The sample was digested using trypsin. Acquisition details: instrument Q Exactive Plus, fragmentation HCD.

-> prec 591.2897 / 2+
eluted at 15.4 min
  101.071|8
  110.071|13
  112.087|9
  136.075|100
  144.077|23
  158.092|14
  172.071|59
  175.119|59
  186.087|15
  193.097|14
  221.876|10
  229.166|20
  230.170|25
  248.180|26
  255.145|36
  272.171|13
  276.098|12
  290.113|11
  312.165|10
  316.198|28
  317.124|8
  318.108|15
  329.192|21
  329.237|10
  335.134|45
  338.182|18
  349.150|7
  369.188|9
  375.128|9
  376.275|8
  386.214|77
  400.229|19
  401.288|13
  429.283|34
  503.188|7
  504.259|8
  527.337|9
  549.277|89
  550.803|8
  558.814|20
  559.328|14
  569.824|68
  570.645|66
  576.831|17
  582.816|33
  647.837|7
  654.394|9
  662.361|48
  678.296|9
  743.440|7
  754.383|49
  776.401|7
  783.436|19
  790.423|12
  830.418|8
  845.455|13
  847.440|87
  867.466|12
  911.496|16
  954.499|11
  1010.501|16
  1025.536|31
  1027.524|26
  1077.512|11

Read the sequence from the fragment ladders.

The precursor ion at m/z 591.2897 carries charge 2+, so its neutral mass is 1180.565 Da.

We read the y series from the C-terminus, starting from water plus a proton (19.018):
y1 175.119: +156.101 = R
y3 329.192: +154.073 = a gap (could be G + P, in either order)
y4 386.214: +57.022 = G
y5 549.277: +163.063 = Y
y6 662.361: +113.084 = L/I
y7 790.423: +128.062 = Q
y8 847.440: +57.017 = G
y9 1010.501: +163.061 = Y
The gap from the last y ion to the whole peptide (MH+) is 171.07, which corresponds to a gap (could be G + N, in either order)

The b ladder begins at 1.007 (a proton) and is read from the N-terminus:
b2 172.071: +171.064 = a gap (could be G + N, in either order)
b3 335.134: +163.063 = Y

Putting the steps together: <171.064>YGQLYG<154.073>R. This is not a full sequence. Each L may be isoleucine.

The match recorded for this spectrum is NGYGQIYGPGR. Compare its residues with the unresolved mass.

NG accounts for the 171.064 gap (calc. 171.064).
PG accounts for the 154.073 gap (calc. 154.074).
Whole peptide: calculated 1180.563 Da, measured 1180.565.

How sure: very high
Interpreted peaks: y1 +R = 175.119; y3 +PG = 329.192; y4 +G = 386.214; y5 +Y = 549.277; y6 +I = 662.361; y7 +Q = 790.423; y8 +G = 847.440; y9 +Y = 1010.501; b2 +NG = 172.071; b3 +Y = 335.134; y1-NH3 = 158.092; y3-NH3 = 312.165; y4-NH3 = 369.188; y8-NH3 = 830.418; b3-H2O = 317.124; b3-NH3 = 318.108; b4-NH3 = 375.128; b5-NH3 = 503.188; a2 = 144.077; internal-GQ = 186.087; internal-YGQ = 349.150; imm. Q = 101.071; imm. R-NH3 = 112.087; imm. Y = 136.075